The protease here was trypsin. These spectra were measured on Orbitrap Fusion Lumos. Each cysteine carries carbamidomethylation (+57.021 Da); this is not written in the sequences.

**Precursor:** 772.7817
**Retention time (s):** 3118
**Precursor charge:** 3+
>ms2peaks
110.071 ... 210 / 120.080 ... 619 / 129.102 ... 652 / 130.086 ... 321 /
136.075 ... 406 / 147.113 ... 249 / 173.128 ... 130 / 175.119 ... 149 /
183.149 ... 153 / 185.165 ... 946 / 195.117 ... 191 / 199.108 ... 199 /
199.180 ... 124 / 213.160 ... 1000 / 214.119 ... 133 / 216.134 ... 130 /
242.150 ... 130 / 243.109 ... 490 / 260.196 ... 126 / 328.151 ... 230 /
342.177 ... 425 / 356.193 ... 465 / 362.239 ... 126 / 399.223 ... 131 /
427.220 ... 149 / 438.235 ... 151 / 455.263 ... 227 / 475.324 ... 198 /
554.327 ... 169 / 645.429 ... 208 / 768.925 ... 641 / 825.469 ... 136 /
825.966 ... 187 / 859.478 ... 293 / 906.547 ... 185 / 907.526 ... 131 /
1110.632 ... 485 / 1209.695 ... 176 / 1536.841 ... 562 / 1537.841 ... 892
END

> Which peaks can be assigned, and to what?
147.113	y(1) +K
362.239	y(3) +SK
475.324	y(4) +I
645.429	y(6) +GI
906.547	y(8) +FN
1110.632	y(10) +GF
1209.695	y(11) +V
1536.841	y(14) +PTE
768.925	y(14)^2
825.469	y(15)^2 +I
213.160	b(2) +VI
554.327	b(5) +VNQ
129.102	y(1)-18
130.086	y(1)-17
185.165	a(2)
199.108	int PT
214.119	int VN
216.134	int SK
242.150	int QI
243.109	int NQ
328.151	int PTE
342.177	int VNQ
356.193	int NQI
427.220	int PTEV
455.263	int IVNQ
120.080	imm F
825.966	y(15)^2 13C
1537.841	y(14) 13C

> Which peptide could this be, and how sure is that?
VIVNQIIPTEVGFFNGIISKK
Assignment confidence: firm

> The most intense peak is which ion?
m/z 213.160 = b(2); the first 2 residues (VI), charge 1+.

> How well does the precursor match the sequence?
The calculated m/z is 772.7824, so the error is -0.9 ppm.

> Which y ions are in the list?
y1, y3, y4, y6, y8, y10, y11, y14 and y15.